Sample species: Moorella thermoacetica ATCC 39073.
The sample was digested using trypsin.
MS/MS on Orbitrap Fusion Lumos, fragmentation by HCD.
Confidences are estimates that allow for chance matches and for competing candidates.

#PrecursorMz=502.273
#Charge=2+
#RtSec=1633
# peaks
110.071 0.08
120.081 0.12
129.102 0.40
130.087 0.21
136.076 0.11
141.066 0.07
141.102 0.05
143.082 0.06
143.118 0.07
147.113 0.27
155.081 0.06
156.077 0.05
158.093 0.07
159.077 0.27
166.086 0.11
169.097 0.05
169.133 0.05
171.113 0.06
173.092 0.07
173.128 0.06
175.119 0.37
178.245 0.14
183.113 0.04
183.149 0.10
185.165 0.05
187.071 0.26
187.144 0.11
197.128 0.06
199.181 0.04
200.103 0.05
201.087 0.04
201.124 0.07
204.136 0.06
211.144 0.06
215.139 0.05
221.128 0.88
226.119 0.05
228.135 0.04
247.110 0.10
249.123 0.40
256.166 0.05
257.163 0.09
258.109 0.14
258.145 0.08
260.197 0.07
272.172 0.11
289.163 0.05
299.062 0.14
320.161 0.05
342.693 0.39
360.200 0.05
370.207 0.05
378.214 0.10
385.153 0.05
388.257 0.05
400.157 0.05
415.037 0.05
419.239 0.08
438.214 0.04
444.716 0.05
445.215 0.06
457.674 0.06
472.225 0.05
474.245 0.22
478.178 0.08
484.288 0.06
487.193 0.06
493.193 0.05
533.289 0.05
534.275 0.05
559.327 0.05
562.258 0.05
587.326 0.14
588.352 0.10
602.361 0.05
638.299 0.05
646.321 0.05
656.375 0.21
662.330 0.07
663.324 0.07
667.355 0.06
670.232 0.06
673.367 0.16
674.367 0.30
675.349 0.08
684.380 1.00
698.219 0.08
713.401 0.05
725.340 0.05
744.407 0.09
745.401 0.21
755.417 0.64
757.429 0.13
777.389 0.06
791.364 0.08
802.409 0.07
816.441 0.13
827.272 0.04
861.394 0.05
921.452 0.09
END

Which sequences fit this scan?
TFAPINGQR
Confidence: 90%

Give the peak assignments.
imm F = 120.08, y1-NH3 = 158.09, y1 = 175.12, a2 = 221.13, b2 = 249.12, b3 = 320.16, y6^2 = 342.69, y3 = 360.20, y7^2 = 378.21, y4 = 474.25, y5 = 587.33, y6-NH3 = 667.36, y6 = 684.38, y7 = 755.42